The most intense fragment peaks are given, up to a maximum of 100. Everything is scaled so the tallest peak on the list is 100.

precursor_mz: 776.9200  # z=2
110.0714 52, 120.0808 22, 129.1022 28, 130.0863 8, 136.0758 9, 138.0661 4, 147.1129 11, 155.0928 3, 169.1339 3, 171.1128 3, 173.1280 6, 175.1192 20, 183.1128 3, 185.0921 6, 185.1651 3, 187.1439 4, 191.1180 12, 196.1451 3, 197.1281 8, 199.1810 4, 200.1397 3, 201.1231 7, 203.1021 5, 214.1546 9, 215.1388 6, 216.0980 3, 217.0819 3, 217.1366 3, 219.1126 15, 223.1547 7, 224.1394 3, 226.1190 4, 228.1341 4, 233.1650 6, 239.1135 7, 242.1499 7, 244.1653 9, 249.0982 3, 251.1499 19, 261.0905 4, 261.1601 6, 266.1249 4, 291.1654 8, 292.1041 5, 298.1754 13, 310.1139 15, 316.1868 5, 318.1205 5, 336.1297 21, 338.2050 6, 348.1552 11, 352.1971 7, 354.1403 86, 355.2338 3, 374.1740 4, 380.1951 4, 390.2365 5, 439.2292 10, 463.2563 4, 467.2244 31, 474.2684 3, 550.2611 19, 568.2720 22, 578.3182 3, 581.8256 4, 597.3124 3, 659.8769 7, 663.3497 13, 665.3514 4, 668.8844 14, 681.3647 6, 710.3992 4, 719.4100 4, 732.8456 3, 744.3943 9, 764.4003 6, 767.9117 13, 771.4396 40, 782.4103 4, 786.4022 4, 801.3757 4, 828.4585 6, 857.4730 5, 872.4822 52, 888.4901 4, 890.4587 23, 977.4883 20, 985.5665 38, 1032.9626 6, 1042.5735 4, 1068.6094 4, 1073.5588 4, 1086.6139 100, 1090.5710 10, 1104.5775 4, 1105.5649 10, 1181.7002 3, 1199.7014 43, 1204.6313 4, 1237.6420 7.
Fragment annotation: immonium H at 110.0714 | int(LG) at 171.1128 | int(TV-CO) at 173.1280 | y1 at 175.1192 | int(TV-H2O) at 183.1128 | int(LT-CO) at 187.1439 | int(LT-H2O) at 197.1281 | int(TV) at 201.1231 | int(LT) at 215.1388 | b2 at 217.0819 | int(HL-CO) at 223.1547 | int(TH) at 239.1135 | int(HL) at 251.1499 | int(PTV) at 298.1754 | int(TIT) at 316.1868 | b3-H2O at 336.1297 | int(THL) at 352.1971 | b3 at 354.1403 | a4 at 439.2292 | b4 at 467.2244 | y4 at 474.2684 | b5-H2O at 550.2611 | b5 at 568.2720 | y12-H2O^2 at 659.8769 | b6-H2O at 663.3497 | y12^2 at 668.8844 | b6 at 681.3647 | y13-H2O^2 at 710.3992 | y13^2 at 719.4100 | b7-H2O at 764.4003 | precursor-H2O^2 at 767.9117 | y7 at 771.4396 | b7 at 782.4103 | y8 at 872.4822 | y9 at 985.5665 | y10-H2O at 1068.6094 | y10 at 1086.6139 | y11-H2O at 1181.7002 | y11 at 1199.7014
Possible peptides:
1. DTHLTITPTVLGER: very high, 99%
PTMs: none
Intensity explained: 63%
Bond coverage: 9 of 13
Precursor neutral mass: 1551.825 Da
Order not fixed by the main ion series: P8-V10, L11-E13

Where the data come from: The study covers Homo sapiens and Mus musculus. Protease for the digest: trypsin. Recorded on Q Exactive.